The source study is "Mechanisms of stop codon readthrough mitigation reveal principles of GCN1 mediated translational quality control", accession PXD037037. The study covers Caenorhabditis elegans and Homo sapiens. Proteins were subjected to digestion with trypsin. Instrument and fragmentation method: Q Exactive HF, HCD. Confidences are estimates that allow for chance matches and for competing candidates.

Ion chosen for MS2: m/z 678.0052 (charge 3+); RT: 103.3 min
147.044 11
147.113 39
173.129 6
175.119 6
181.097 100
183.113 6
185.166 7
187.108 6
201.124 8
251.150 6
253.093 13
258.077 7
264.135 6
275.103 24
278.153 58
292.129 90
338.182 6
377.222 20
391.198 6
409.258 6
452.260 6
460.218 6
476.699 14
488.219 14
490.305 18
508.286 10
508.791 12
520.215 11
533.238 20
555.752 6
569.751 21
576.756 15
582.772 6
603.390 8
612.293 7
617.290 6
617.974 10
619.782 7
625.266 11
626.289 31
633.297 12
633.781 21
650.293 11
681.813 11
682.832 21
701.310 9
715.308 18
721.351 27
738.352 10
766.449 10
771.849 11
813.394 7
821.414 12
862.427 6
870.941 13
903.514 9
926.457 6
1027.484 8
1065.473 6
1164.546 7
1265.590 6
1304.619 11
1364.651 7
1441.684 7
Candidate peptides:
1. YQVSIHDNGDHYLLVMK (prob. 99%)
Mods: none | Elemental formula: C91H138N24O27S | Theoretical neutral mass: 2030.9884 Da | Precursor mass error: +2.6 ppm | Species: Caenorhabditis elegans
Ion assignments: 147.113 (y1), 173.129 (internal SI-CO), 183.113 (internal SI-H2O), 187.108 (internal VS), 201.124 (internal SI), 251.150 (internal IH), 253.093 (internal HD), 264.135 (a2), 275.103 (b2-NH3), 278.153 (y2), 292.129 (b2), 338.182 (internal SIH), 377.222 (y3), 391.198 (b3), 452.260 (y7²⁺), 460.218 (b4-H2O), 490.305 (y4), 603.390 (y5), 625.266 (b11-NH3²⁺), 633.781 (b11²⁺), 715.308 (b12²⁺), 721.351 (y12²⁺), 766.449 (y6), 771.849 (b13²⁺), 821.414 (y14²⁺), 862.427 (y15-NH3²⁺), 870.941 (y15²⁺), 903.514 (y7), 926.457 (y16-NH3²⁺), 1304.619 (y11), 1441.684 (y12)